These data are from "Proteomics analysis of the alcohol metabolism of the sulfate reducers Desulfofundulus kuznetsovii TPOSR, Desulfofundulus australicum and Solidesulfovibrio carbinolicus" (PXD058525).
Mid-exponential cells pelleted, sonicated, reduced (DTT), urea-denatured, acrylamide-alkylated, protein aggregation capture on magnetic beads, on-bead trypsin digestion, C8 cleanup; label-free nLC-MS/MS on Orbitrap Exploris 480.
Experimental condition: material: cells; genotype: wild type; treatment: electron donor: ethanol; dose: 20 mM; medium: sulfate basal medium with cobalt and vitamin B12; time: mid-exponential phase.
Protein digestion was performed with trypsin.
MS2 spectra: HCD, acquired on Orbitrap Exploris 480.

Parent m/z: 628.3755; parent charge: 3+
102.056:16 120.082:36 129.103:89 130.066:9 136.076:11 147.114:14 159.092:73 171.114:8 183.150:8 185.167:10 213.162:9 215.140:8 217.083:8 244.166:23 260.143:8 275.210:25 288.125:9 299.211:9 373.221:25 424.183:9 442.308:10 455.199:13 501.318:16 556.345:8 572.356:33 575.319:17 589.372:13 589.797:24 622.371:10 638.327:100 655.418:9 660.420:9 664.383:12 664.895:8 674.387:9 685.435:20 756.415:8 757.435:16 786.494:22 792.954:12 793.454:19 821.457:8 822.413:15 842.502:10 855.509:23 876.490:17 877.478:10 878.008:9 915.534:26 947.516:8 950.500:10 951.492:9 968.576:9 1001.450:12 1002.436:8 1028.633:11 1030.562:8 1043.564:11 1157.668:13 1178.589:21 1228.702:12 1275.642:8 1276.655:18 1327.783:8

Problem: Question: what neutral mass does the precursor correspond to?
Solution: Subtract 1.00728 from the m/z and multiply the result by 3: 1882.105 Da.

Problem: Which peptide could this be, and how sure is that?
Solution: KAVASVVAELETLAKPTR
Probability: 99%
Competing matches: none

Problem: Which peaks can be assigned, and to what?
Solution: 102.056 [imm(E)], 299.211 [b_3], 373.221 [y_3], 501.318 [y_4], 556.345 [b_6], 572.356 [y_5], 622.371 [precursor-H2O^3+], 655.418 [b_7], 664.383 [y_12^2+], 685.435 [y_6], 757.435 [y_14^2+], 786.494 [y_7], 792.954 [y_15^2+], 793.454 [y_15^2+ 13C], 842.502 [y_16^2+], 855.509 [b_9], 878.008 [y_17^2+], 915.534 [y_8], 968.576 [b_10], 1028.633 [y_9], 1157.668 [y_10], 1228.702 [y_11], 1327.783 [y_12]

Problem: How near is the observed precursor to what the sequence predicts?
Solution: Error +8.4 ppm vs. calculated m/z 628.3702.

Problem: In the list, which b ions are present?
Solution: b3, b6, b7, b9 and b10.

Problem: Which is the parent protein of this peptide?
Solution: Chaperonin GroEL (groL, A0A4V0YRB5, Solidesulfovibrio carbinolicus), residues 122 to 139.